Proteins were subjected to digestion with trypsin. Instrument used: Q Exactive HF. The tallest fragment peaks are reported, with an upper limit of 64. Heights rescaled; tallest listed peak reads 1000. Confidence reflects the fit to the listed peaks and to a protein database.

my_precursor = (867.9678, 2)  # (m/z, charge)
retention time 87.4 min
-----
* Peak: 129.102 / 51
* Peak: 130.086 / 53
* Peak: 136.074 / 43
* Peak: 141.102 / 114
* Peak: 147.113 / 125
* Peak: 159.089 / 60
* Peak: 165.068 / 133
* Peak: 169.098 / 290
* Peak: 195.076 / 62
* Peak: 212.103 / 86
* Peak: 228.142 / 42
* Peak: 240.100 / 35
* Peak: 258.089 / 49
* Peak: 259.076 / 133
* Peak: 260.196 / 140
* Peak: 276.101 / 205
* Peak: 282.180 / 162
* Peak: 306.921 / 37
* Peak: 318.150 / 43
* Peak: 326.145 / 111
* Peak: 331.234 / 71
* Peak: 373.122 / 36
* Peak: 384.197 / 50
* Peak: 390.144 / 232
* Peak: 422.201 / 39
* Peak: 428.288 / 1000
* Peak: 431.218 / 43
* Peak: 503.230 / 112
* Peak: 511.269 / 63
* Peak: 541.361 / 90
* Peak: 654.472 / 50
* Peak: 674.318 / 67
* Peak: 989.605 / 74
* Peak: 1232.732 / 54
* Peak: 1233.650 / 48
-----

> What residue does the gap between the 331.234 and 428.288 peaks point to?
The gap amounts to 97.054; the matching residue is proline (P) at residue mass 97.053.

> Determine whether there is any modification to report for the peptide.
Yes; oxidation on M1.

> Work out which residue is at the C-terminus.
K, lysine.

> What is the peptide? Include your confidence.
M[+15.9949]QNLGWAYTLIPAIK, probability 99%

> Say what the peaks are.
129.102 (y1-H2O), 130.086 (y1-NH3), 136.074 (imm(Y)), 141.102 (internal PA-CO), 147.113 (y1), 169.098 (internal PA), 212.103 (b2-CH4SO), 258.089 (b2-H2O), 259.076 (b2-NH3), 260.196 (y2), 276.101 (b2), 282.180 (internal IPA), 326.145 (b3-CH4SO), 331.234 (y3), 373.122 (b3-NH3), 390.144 (b3), 428.288 (y4), 503.230 (b4), 989.605 (y9)

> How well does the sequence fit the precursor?
Calculation gives m/z 867.9660, hence an error of +2.1 ppm.

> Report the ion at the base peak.
m/z 428.288, ion y4, the last 4 residues (PAIK), charge 1+.